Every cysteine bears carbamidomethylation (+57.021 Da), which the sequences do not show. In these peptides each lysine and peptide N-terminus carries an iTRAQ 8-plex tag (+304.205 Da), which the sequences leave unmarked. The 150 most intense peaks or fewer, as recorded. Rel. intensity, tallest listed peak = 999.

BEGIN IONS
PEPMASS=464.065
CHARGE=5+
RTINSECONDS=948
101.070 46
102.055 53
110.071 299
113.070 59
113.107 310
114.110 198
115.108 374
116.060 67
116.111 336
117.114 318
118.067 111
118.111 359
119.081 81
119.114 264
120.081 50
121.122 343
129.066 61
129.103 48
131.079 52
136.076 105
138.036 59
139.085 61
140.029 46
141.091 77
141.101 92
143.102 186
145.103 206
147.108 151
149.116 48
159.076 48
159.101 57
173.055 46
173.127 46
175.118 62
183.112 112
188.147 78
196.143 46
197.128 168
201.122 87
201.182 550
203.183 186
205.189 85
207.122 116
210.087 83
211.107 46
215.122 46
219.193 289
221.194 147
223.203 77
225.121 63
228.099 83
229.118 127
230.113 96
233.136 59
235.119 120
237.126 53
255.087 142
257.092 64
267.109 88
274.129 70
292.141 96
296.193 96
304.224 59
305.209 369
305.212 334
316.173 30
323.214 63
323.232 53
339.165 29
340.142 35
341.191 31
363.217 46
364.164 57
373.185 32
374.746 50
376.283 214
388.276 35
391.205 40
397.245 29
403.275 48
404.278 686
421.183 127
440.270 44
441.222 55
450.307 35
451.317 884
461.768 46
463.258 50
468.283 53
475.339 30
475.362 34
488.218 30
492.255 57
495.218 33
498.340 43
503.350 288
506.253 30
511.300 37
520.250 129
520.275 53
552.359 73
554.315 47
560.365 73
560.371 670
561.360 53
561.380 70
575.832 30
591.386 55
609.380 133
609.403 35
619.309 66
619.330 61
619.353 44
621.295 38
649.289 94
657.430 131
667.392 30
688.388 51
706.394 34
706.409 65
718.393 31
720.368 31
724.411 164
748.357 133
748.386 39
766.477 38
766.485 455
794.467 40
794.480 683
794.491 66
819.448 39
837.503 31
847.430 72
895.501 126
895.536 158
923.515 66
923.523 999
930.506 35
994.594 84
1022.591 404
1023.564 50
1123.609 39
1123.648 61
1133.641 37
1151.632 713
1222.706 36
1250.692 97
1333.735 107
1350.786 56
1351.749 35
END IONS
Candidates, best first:
#1 VVGPHEVEVTQLDGTK (very strong)
Modified residues: only the fixed ones; Elemental formula: C88[13C]14H170N26[15N]2O32; Theoretical neutral mass: 2315.2946 Da
Labelled peaks:
| m/z | ion |
|---|---|
| 101.070 | Imm-Q |
| 102.055 | Imm-E |
| 110.071 | Imm-H |
| 113.107 | tag reporter |
| 114.110 | tag reporter |
| 115.108 | tag reporter |
| 116.111 | tag reporter |
| 117.114 | tag reporter |
| 118.111 | tag reporter |
| 119.114 | tag reporter |
| 121.122 | tag reporter |
| 159.076 | internal-GT |
| 173.055 | internal-DG |
| 173.127 | internal-VT-CO |
| 183.112 | internal-VT-H2O |
| 201.122 | internal-VT |
| 207.122 | internal-PH-CO |
| 211.107 | internal-EV-H2O |
| 229.118 | internal-EV |
| 230.113 | internal-TQ |
| 235.119 | internal-PH |
| 267.109 | internal-HE |
| 292.141 | internal-GPH |
| 296.193 | y3-H2O^2+ |
| 305.212 | cleaved tag |
| 376.283 | a1 |
| 391.205 | internal-VGPH |
| 404.278 | b1 |
| 421.183 | internal-GPHE |
| 451.317 | y1 |
| 475.362 | a2 |
| 495.218 | internal-HEVE |
| 503.350 | b2 |
| 552.359 | y2 |
| 560.371 | b3 |
| 561.380 | b3 isotope |
| 591.386 | y3-H2O |
| 609.380 | y3 |
| 657.430 | b4 |
| 688.388 | y10-H2O^2+ |
| 706.409 | y4-H2O |
| 724.411 | y4 |
| 766.485 | a5 |
| 794.480 | b5 |
| 837.503 | y5 |
| 923.523 | b6 |
| 994.594 | a7 |
| 1022.591 | b7 |
| 1133.641 | b8-H2O |
| 1151.632 | b8 |
| 1222.706 | a9 |
| 1250.692 | b9 |
| 1333.735 | b10-H2O |
| 1351.749 | b10 |

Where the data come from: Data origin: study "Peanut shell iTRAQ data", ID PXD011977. The material is from Arachis hypogaea. Recorded for this sample: run type: fraction series; material: shell; extract: high-pH reversed-phase peptide fraction; itraq channels: mixed treatment conditions. Digest: trypsin. These spectra were measured on TripleTOF 5600.